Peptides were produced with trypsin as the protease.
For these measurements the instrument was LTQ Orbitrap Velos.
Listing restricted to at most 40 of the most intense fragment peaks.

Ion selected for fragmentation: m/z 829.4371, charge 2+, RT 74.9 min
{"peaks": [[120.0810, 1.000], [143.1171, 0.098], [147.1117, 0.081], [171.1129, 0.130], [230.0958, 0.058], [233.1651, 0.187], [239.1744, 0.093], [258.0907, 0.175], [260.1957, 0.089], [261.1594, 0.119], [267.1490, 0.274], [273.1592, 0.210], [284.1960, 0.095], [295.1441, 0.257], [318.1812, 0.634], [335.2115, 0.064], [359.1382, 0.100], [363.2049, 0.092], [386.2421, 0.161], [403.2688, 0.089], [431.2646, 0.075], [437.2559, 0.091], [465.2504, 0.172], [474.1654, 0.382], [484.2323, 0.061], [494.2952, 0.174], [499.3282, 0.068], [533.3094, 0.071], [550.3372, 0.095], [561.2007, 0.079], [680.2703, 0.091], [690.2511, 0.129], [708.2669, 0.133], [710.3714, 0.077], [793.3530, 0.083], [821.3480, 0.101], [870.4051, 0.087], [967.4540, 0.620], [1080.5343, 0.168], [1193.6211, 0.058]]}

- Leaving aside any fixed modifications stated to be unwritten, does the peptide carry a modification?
  Yes. On the peptide: carbamidomethylation on C8.

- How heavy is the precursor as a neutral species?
  1656.860 Da, where the mass equals 2 times (m/z − 1.00728).

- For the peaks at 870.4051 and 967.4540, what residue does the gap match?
  The difference is 97.0489, which corresponds to proline (P), residue mass 97.0528.

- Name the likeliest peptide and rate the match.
    GLFFILPC(cam)TDSFIK, probability 99%

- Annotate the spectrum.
  120.08	Imm-F
143.12	a2
147.11	y1
171.11	b2
230.10	int PC(cam)-CO
233.17	int LF-CO
258.09	int PC(cam)
260.20	y2
261.16	int LF
267.15	int FF-CO
295.14	int FF
318.18	b3
359.14	int PC(cam)T
437.26	a4
465.25	b4
474.17	int PC(cam)TD
484.23	y8++
494.30	y4
561.20	int PC(cam)TDS
708.27	int PC(cam)TDSF
710.37	y6
870.41	y7
967.45	y8
1080.53	y9
1193.62	y10

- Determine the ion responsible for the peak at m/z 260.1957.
  The ion at m/z 260.1957 is y2, corresponding to the last 2 residues (IK), charge 1+.